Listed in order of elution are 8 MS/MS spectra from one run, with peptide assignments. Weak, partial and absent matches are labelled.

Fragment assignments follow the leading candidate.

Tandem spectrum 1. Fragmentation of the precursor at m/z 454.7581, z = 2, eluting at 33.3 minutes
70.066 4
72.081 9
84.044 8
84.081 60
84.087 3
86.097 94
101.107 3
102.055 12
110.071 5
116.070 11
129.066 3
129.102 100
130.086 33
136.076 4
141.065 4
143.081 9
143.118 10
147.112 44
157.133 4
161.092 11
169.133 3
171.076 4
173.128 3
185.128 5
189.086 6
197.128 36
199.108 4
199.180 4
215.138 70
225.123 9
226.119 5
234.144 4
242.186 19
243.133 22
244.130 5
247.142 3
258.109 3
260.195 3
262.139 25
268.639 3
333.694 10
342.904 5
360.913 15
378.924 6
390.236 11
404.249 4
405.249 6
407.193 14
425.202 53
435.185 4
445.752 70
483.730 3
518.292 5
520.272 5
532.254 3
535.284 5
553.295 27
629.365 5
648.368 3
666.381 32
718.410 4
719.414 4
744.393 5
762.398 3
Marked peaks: 147.112 (y1 +K); 262.139 (y2 +D); 425.202 (y3 +Y); 553.295 (y4 +K); 666.381 (y5 +L); 333.694 (y5(2+)); 390.236 (y6(2+) +L); 243.133 (b2 +EL); 762.398 (b6); 129.102 (y1-H2O); 130.086 (y1-NH3); 244.130 (y2-H2O); 407.193 (y3-H2O); 535.284 (y4-H2O); 268.639 (y4-NH3(2+)); 648.368 (y5-H2O); 225.123 (b2-H2O); 234.144 (b4-NH3(2+)); 629.365 (b5-H2O); 744.393 (b6-H2O); 102.055 (a1); 215.138 (a2); 445.752 (parent-H2O(2+)); 242.186 (LK internal); 405.249 (LKY internal); 520.272 (LKYD internal); 84.044 (Imm-E-H2O); 84.081 (Imm-K-NH3); 86.097 (Imm-L/I); 101.107 (Imm-K); 136.076 (Imm-Y)
First choice: ELLKYDK
P(correct): 0.90
Runners-up: -
Modified residues: none; Precursor error: +0.2 ppm

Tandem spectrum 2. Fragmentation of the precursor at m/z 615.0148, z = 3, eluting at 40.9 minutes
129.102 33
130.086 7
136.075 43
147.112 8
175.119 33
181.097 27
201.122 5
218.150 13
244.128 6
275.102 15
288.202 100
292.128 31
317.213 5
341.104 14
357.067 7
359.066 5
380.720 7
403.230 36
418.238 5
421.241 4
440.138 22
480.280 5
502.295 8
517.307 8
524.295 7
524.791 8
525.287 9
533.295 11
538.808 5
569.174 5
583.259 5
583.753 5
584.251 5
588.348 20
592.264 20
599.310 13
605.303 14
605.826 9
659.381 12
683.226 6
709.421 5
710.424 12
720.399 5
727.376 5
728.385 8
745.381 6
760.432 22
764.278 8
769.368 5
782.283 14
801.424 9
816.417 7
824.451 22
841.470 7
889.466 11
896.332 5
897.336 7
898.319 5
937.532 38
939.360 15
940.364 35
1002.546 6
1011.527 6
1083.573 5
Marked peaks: none made
First choice: unknown

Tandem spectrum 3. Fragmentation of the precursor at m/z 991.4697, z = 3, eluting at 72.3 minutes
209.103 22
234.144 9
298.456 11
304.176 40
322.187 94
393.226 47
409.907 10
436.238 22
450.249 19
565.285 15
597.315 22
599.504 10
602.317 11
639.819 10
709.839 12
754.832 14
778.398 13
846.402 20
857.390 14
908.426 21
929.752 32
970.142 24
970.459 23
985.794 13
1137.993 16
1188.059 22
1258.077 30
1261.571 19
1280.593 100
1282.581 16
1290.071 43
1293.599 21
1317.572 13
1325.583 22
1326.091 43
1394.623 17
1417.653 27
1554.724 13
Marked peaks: none made
First choice: no reliable match
Seems to contain ions of: AIHAGFTSVM(+15.99)IDASHHPFEENVETTSK, 3+, precursor 991.13. Ions: 234.144 (y2); 322.187 (b3); 393.226 (b4); 436.238 (y4); 450.249 (b5); 565.285 (y5); 597.315 (b6); 778.398 (y7); 1280.593 (y11); 1417.653 (y12); 1554.724 (y13)

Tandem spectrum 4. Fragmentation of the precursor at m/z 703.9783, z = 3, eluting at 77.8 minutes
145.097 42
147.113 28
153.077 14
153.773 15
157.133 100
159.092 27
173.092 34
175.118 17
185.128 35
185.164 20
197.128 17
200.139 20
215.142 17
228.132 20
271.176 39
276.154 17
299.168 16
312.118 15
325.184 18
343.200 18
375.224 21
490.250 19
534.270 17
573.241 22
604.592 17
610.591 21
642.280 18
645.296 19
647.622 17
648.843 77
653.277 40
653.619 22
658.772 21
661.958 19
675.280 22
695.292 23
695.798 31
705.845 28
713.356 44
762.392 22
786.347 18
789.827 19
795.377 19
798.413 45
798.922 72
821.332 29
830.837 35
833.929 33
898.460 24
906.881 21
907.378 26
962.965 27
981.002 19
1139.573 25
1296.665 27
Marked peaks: none made
First choice: no reliable match

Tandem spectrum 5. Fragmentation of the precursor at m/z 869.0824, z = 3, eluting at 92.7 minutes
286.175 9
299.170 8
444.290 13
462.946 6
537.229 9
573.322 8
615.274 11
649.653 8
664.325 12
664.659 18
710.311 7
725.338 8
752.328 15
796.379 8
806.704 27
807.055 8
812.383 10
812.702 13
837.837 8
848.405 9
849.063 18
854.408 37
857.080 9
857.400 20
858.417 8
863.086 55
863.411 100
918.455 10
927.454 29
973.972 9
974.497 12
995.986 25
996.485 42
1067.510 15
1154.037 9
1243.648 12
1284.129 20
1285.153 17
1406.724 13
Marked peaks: none made
First choice: unknown

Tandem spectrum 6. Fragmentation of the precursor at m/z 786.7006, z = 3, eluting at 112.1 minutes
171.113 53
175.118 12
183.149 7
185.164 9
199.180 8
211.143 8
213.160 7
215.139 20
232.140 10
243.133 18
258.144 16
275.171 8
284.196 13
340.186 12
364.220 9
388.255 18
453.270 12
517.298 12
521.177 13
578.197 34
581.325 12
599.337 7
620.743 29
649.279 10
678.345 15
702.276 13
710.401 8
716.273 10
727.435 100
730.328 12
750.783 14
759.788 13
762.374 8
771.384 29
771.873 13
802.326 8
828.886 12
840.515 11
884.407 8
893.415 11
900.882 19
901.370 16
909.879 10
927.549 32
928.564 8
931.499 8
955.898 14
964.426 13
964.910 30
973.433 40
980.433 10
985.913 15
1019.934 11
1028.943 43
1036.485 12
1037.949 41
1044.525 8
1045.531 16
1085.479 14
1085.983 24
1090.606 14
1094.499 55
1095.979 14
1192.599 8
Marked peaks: none made
First choice: no reliable match

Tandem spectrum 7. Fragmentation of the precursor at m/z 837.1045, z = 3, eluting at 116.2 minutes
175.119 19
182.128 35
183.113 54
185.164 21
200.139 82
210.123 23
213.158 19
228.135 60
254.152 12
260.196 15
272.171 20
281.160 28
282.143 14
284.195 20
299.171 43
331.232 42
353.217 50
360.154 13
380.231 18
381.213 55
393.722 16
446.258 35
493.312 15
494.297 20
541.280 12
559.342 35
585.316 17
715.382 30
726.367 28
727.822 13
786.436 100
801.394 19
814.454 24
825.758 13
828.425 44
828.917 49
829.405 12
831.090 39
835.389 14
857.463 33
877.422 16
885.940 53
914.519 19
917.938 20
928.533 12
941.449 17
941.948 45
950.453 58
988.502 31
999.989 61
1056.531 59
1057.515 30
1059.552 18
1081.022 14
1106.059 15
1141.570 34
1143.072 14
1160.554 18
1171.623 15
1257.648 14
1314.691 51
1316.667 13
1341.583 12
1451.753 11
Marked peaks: none made
First choice: none found

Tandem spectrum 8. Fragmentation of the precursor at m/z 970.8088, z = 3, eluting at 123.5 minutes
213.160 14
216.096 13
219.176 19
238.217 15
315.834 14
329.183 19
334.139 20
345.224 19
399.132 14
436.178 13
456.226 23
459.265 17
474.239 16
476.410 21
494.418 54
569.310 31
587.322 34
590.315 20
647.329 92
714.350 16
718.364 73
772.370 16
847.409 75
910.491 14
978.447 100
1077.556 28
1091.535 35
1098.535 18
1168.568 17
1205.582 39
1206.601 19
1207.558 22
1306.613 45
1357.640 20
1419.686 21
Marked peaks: none made
First choice: unidentified
Seems to contain ions of: IVC(+57.02)TIGPASESIEMLTNLMEAGMNVAR, 3+, precursor 969.81. Ions: 213.160 (b2); 345.224 (y3); 459.265 (y4); 474.239 (b4); 587.322 (b5); 647.329 (y6); 718.364 (y7); 847.409 (y8); 978.447 (y9); 1091.535 (y10); 1205.582 (y11)

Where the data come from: Sample source (organism): Bacillus atrophaeus ATCC 9372. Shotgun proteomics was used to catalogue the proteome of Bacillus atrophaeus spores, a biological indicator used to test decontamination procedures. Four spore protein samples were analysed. The sample: strain: ATCC 9372; material: spores; extract: SDS-PAGE single band, trypsin digest. enzyme=trypsin. Which instrument? Q Exactive HF.